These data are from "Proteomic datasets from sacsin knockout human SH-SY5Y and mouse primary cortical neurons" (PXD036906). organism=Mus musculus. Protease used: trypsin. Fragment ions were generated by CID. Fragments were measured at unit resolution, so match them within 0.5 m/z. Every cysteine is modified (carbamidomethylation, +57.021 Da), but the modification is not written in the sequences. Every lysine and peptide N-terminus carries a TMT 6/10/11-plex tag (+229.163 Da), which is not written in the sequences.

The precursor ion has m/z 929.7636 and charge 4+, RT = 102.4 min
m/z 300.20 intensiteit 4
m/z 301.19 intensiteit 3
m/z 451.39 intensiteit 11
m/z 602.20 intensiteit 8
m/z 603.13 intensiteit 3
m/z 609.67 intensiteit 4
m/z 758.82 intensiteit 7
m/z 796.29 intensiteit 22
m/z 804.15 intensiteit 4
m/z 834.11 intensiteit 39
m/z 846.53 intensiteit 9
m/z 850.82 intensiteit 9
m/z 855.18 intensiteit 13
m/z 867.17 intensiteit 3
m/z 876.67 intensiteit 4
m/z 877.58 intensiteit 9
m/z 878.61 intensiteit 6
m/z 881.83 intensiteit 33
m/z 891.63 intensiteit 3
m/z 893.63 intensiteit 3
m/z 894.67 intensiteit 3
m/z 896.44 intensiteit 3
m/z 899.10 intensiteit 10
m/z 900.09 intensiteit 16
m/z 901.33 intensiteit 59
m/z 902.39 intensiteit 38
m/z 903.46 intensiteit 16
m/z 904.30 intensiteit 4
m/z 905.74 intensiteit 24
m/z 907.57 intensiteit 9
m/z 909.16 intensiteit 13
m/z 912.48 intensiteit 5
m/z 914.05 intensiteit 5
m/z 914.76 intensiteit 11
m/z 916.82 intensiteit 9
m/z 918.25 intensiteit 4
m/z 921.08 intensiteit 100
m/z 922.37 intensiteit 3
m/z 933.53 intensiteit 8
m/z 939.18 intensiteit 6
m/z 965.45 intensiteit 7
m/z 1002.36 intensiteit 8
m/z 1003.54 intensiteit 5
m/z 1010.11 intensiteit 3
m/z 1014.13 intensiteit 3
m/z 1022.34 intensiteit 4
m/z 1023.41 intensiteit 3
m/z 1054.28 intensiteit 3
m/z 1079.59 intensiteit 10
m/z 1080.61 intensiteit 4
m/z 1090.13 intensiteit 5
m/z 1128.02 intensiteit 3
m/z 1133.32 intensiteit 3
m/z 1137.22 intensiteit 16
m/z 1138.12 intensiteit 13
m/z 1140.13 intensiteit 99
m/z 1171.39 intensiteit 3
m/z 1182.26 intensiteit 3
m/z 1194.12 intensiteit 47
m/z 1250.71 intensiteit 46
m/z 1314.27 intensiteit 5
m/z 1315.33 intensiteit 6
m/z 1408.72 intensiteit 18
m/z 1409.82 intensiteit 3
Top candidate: IVVTGNNEDISFSRPADLDLIQSTPFKPLA (probable, 90%)
Modifications: only the fixed ones; Formula: C162[13C]8H273N39[15N]2O51; Calculated monoisotopic mass: 3715.0238 Da; Mass error: +0.4 ppm; Explained intensity: 31%; Bond coverage: 8 of 29; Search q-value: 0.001; Source protein: Mitochondrial fission factor (Mff, Q6PCP5); Location: 57-86; Protein's organism: Mus musculus; Neutral mass: 3715.025 Da; Peptide ends: one end was not made by the enzyme; Stretches of unproven order: I1-A16, D17-L18, I21-Q22, P25-K27, P28-A30
Marked peaks:
ion	m/z
y6	901.33
b20^2	1194.12
y6 13C	902.39
b14^2 or y22-H2O^3	881.83
b24^2	1408.72
b19^2	1137.22
y6^2	451.39
b18^2	1079.59
y7	1002.36
b16^2	965.45
y7 13C	1003.54
b22^2	1314.27
y3	300.20
b17-H2O^2	1014.13